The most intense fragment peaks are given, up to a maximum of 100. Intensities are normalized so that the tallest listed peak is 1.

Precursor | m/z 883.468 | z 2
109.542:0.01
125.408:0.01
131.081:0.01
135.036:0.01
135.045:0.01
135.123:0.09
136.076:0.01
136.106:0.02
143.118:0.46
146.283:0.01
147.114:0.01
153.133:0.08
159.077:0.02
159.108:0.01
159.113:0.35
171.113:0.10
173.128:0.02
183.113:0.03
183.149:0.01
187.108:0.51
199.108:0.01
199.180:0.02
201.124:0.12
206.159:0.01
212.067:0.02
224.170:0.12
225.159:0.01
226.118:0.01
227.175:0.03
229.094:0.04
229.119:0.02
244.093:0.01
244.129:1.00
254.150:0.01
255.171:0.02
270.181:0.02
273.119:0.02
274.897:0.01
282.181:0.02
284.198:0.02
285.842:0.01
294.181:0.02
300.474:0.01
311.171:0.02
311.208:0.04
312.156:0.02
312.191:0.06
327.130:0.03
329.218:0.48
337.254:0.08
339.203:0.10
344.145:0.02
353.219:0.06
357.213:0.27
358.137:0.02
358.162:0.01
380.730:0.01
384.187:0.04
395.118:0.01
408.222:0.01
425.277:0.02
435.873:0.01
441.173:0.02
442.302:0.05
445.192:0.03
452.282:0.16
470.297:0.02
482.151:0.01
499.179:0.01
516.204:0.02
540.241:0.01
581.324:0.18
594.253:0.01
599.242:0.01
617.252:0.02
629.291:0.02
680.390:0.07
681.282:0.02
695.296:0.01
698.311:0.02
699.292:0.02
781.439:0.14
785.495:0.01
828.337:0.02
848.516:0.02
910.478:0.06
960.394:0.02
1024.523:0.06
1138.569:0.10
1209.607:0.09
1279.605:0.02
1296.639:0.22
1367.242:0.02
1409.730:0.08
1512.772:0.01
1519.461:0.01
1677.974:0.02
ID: SVGIISANNETVEDIAK[Label:13C(6)]
Assignment confidence: 99%
PTMs: a heavy SILAC label on K17; Molecular formula: C68[13C]6H126N20O29; Intensity explained: 85%; Bonds covered: 15 of 16; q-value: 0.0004; Protein: Potassium-transporting ATPase alpha chain 2 (Atp12a, Q9Z1W8); Species: Mus musculus; Precursor neutral mass: 1764.921 Da; Order not shown by the fragments: S1-V2
Fragment annotation: internal SA-CO (131.081), y(1)-H2O (135.123), y(1)-NH3 (136.106), internal GI-CO (143.118), y(1) (153.133), internal SA (159.077), a(2) (159.113), internal GI (171.113), internal IS-CO (173.128), internal IS-H2O (183.113), b(2) (187.108), internal II-CO (199.180), internal IS (201.124), y(2)-H2O (206.159), y(2) (224.170), b(3)-H2O (226.118), internal II (227.175), internal NN (229.094), internal VE (229.119), internal NE (244.093), b(3) (244.129), internal VGI (270.181), internal SAN (273.119), internal GII (284.198), a(4) (329.218), y(3) (337.254), b(4)-H2O (339.203), internal VED (344.145), b(4) (357.213), internal NNE (358.137), internal EDI (358.162), a(5) (442.302), internal TVED (445.192), y(4) (452.282), b(5) (470.297), y(5) (581.324), y(6) (680.390), y(7) (781.439), y(8) (910.478), y(9) (1024.523), y(10) (1138.569), y(11) (1209.607), y(12)-NH3 (1279.605), y(12) (1296.639), y(13) (1409.730)

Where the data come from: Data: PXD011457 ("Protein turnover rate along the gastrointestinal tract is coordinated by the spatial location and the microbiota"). Sample: Mus musculus. Sample details: treatment: germ-free. The digestion used trypsin. The experiment used HCD for fragmentation.